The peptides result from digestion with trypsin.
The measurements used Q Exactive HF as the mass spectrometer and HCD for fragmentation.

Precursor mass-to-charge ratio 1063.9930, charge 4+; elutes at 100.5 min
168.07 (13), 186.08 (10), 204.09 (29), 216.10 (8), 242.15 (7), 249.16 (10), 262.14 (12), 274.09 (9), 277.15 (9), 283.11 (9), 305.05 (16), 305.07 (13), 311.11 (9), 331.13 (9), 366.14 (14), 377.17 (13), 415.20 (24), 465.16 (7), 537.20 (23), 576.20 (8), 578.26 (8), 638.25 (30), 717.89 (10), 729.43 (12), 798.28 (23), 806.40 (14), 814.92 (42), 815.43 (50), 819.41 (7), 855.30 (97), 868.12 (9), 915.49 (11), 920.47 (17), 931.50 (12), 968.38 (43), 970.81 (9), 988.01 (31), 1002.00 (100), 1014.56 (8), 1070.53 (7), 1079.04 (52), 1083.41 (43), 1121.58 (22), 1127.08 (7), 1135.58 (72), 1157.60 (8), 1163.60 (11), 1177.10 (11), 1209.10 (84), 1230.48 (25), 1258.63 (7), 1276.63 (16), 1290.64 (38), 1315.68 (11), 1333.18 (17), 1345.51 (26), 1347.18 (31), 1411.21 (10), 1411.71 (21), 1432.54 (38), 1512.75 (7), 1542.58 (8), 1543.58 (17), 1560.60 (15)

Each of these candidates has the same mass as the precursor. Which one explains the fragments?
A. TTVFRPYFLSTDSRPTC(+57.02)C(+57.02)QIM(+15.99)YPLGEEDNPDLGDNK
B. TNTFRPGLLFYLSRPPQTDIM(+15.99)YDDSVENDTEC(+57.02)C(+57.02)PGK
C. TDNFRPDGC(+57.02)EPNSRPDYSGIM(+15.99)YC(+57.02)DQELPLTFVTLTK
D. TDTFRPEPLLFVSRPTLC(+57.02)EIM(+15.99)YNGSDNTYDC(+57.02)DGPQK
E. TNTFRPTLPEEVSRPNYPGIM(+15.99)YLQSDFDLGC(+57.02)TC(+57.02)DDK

The peptide is TNTFRPTLPEEVSRPNYPGIM(+15.99)YLQSDFDLGC(+57.02)TC(+57.02)DDK (E). The b and y ion matches total 0 for A, 1 for B, 1 for C, 0 for D and 25 for E.

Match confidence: secure
Peak annotations: b17^2 = 1002.00 | y7 = 855.30 | b21^2 = 1209.10 | b20^2 = 1135.58 | b19^2 = 1079.04 | b14^2 13C = 815.43 | y9 = 1083.41 | y8 = 968.38 | b14^2 = 814.92 | y12 = 1432.54 | b22^2 = 1290.64 | b23^2 = 1347.18 | y5 = 638.25 | y11 = 1345.51 | y10 = 1230.48 | int. PGIM(+15.99) = 415.20 | y6 = 798.28 | y4 = 537.20 | b24^2 13C = 1411.71 | b16^2 = 920.47 | y13-NH3 = 1543.58 | y13 = 1560.60 | b21^3 = 806.40 | y3 = 377.17 | y2 = 262.14 | b8 = 931.50 | b24^2 = 1411.21 | int. YL-CO = 249.16 | int. QSD = 331.13 | int. M(+15.99)Y-CO = 283.11 | int. YL = 277.15 | int. M(+15.99)Y = 311.11 | b2 = 216.10 | int. PGIM(+15.99)Y = 578.26 | y13-H2O = 1542.58 | b10 = 1157.60 | int. SDFD = 465.16 | int. LQ = 242.15 | b19-NH3^2 = 1070.53 | b20-NH3^2 = 1127.08